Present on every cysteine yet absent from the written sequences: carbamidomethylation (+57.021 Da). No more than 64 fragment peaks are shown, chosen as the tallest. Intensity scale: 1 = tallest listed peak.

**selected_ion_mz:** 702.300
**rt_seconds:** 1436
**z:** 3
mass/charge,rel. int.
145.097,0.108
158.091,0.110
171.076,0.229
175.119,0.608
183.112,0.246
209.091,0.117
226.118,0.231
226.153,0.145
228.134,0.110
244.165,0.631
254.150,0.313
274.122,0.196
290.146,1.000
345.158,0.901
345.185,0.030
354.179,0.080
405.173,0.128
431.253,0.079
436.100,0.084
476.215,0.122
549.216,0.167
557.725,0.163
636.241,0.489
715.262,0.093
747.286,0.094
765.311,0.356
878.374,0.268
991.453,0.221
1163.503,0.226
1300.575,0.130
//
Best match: INKECCHGDLLECADDR
Match confidence: secure
From protein: Albumin (Alb, P02770)
Residues the ladder does not order: I1-N2, K3-C6, G8-D9, L11-E12
Annotated peaks: 158.091 (y1-NH3), 175.119 (y1), 228.134 (b2), 290.146 (y2), 405.173 (y3), 476.215 (y4), 549.216 (b9-NH3(2+)), 557.725 (b9(2+)), 636.241 (y5), 747.286 (y6-H2O), 878.374 (y7), 991.453 (y8), 1163.503 (y10), 1300.575 (y11)

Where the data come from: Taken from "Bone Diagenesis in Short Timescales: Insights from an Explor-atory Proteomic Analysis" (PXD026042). Sample species: Rattus rattus. Enzyme used for proteolysis: trypsin. Instrument: Q Exactive HF.